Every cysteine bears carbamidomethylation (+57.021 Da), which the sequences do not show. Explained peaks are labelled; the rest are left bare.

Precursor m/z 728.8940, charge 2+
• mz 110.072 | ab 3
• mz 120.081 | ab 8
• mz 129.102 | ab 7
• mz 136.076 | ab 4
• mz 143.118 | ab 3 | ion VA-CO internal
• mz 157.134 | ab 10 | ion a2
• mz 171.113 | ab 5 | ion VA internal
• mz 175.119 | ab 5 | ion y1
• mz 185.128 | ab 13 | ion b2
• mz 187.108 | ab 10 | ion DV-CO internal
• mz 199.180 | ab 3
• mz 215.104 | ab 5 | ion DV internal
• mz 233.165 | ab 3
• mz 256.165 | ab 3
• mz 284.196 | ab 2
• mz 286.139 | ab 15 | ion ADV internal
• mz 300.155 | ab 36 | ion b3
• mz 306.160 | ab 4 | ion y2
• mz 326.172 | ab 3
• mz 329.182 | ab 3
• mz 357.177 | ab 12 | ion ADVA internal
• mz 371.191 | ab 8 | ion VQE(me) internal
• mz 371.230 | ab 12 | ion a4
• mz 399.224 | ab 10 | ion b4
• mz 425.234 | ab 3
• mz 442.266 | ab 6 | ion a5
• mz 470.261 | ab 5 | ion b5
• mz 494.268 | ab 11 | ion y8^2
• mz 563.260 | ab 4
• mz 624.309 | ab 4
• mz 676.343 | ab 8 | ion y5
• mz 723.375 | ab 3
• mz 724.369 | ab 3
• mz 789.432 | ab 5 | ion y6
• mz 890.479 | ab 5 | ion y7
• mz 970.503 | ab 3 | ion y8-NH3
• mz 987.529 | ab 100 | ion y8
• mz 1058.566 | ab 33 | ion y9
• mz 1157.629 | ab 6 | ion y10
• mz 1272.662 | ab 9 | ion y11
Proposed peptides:
1) LADVAPTIVQE(me)MR: 0.60
Neutral mass: 1455.773 Da

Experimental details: The sample derives from Methylocystis hydrogenophila. Recorded for this sample: strain: SC2; material: cells. Peptides were generated by digestion with trypsin. Recorded on Q Exactive.